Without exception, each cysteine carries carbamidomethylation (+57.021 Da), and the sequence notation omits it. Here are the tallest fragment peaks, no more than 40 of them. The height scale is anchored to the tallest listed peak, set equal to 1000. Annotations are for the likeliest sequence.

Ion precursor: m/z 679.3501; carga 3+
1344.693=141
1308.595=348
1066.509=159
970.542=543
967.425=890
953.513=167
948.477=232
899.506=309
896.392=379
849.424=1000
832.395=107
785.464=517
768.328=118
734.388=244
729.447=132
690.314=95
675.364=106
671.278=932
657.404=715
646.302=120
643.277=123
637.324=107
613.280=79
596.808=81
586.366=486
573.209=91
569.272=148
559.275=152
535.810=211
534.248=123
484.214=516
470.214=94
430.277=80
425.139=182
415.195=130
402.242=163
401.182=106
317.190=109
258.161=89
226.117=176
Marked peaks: 317.190 (y3), 430.277 (y4), 586.366 (y6), 657.404 (y7), 785.464 (y9), 899.506 (y10), 970.542 (y11), 425.139 (b4), 671.278 (b6), 768.328 (b7), 896.392 (b8), 967.425 (b9), 484.214 (b9^2), 1066.509 (b10), 569.272 (b11^2), 1308.595 (b13), 690.314 (b14^2), 953.513 (y11-17), 226.117 (int PQ)
Call: DGHDFVPQAVANGAAGVLAAR [99%]
PTMs: none | Precursor error: +2.4 ppm | Matched intensity: 65% | Bonds covered: 13 of 20 | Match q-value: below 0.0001 | Protein match: UDP-N-acetylmuramoyl-tripeptide--D-alanyl-D-alanine ligase (murF, A0A0H3C9K8) | Observed mass: 2035.028 Da

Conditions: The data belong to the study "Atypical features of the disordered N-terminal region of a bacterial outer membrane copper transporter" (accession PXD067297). The sample was prepared from Caulobacter vibrioides NA1000. Sample conditions: strain: NA1000; medium: PYE. The proteins had been digested by trypsin. Acquisition instrument: timsTOF Pro.